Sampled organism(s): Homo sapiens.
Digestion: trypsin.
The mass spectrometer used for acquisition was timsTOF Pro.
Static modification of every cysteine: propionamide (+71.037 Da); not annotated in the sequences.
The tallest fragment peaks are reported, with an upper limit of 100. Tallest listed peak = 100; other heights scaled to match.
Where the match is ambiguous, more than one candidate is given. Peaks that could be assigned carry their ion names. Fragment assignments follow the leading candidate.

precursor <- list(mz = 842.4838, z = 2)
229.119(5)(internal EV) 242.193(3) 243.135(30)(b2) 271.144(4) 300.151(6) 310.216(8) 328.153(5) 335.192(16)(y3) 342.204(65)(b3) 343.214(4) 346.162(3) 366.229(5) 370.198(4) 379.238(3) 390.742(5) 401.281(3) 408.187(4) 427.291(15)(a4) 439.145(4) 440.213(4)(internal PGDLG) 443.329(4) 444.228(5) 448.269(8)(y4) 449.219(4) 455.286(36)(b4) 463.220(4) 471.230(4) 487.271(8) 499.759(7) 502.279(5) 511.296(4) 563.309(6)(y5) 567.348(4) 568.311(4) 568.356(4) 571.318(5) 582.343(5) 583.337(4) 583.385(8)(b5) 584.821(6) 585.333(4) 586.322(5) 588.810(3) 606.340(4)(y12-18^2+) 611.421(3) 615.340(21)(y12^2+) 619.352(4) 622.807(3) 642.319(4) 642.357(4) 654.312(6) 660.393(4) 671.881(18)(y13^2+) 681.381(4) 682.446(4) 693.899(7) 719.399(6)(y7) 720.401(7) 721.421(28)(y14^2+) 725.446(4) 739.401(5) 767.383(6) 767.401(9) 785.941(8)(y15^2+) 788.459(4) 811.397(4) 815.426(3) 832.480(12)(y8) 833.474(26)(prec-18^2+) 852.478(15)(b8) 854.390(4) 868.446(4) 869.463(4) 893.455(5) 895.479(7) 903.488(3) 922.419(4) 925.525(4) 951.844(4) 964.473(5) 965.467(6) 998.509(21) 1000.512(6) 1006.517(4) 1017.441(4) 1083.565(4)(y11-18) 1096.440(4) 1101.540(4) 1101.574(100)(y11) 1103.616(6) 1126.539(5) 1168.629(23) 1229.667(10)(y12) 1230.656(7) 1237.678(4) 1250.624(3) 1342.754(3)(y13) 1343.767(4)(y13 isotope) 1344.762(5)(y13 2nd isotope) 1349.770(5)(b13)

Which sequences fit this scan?
IEVIKPGDLGVDLTSK
Certainty: 0.99

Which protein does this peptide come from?
Electron transfer flavoprotein subunit beta (ETFB, P38117), residues 206 to 221.

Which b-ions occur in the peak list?
b2, b3, b4, b5, b8 and b13.